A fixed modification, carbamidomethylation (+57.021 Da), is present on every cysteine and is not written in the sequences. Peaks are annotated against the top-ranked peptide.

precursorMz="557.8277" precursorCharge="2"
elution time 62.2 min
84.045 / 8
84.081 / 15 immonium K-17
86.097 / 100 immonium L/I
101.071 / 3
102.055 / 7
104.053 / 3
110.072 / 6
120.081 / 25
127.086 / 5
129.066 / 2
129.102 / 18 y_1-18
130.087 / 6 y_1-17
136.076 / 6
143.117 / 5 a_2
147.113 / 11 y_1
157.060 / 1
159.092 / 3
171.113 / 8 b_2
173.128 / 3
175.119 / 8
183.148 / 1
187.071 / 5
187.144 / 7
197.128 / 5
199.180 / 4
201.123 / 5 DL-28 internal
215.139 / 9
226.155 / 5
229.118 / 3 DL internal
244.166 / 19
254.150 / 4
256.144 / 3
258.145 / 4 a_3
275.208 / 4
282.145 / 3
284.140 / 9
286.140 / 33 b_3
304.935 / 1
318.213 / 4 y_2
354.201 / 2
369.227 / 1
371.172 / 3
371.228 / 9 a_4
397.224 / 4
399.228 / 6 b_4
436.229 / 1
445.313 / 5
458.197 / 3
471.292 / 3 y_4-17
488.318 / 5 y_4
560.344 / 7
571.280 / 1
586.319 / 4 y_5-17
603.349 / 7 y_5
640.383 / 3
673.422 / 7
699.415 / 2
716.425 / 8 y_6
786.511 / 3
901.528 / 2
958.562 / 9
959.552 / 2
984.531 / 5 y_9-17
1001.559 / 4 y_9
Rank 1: IGDLIDGLK[+43.0058]K (prob. 85%)
Mods: carbamylation on K9
Elemental formula: C49H87N13O16
Monoisotopic mass: 1113.6394 Da
Share of listed intensity explained: 55%
Bond coverage: 8 of 9
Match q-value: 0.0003
Organism: Dreissena polymorpha
Precursor neutral mass: 1113.641 Da

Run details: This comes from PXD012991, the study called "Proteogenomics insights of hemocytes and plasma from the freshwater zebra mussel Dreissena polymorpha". The sample comes from Dreissena polymorpha. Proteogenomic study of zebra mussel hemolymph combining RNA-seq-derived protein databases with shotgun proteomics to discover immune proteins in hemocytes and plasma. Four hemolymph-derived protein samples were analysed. Cleaved with trypsin. Run on Q Exactive.